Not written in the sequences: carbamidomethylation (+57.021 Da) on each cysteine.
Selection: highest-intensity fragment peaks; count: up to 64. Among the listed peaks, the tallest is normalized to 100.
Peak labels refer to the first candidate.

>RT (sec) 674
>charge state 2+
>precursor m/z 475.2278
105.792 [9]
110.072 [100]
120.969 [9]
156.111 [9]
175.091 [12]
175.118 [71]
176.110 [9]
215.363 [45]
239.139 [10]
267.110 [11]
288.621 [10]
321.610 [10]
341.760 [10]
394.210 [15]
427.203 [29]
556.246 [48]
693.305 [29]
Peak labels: 175.118 -> y1 +R; 427.203 -> y3 +HD; 556.246 -> y4 +E; 693.305 -> y5 +H; 394.210 -> b3 +[Acetyl]-TIH; 239.139 -> b2-H2O; 267.110 -> int(HE); 110.072 -> imm. H
Top candidate: [Acetyl]-TIHEHDR
Est. probability: 99%
Mods: acetylation on the N-terminus | Molecular formula: C39H60N14O14 | Monoisotopic mass: 948.4413 Da | Precursor error: -0.3 ppm | Explained intensity: 72% | Bonds covered: 4 of 6 | Neutral mass: 948.441 Da

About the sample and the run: The material is from Mycobacterium tuberculosis. Conditions of this sample: material: cells; medium: Middlebrook 7H9 with OADC; extract: whole-cell lysate, in-gel trypsin digest. The protease here was trypsin. The peptides were measured on Q Exactive.